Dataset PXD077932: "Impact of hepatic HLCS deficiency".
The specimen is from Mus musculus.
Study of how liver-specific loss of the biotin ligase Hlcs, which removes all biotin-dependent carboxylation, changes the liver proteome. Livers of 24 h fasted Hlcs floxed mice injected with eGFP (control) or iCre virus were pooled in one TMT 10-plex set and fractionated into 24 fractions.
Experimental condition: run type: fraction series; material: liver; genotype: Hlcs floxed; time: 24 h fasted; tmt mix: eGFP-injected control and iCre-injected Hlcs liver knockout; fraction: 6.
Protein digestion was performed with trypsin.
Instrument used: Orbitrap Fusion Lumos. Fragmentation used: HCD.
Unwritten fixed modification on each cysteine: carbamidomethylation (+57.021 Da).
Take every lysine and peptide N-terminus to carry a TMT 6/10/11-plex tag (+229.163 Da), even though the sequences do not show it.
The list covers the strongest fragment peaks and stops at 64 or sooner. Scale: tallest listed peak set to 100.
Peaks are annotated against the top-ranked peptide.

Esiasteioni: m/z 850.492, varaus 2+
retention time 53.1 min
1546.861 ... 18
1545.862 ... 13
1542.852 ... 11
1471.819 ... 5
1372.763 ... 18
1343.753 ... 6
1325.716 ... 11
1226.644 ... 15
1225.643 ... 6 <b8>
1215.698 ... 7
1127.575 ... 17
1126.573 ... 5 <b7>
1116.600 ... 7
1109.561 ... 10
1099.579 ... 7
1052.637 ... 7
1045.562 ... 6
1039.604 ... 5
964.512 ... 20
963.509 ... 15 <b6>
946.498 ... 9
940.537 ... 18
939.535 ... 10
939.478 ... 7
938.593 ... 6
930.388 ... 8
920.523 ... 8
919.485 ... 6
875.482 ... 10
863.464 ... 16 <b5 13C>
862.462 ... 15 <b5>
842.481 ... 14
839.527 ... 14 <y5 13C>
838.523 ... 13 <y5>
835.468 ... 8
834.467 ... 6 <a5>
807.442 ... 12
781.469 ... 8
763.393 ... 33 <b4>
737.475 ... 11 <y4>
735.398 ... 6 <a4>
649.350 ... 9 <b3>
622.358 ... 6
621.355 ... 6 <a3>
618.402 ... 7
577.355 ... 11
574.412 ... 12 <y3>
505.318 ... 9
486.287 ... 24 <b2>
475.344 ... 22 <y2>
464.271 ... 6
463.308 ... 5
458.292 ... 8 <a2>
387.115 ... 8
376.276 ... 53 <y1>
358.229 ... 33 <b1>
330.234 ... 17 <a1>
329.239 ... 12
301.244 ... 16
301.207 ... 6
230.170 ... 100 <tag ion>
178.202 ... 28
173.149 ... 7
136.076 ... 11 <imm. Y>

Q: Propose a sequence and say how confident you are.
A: QQYNVTYVVK (confidence 0.99)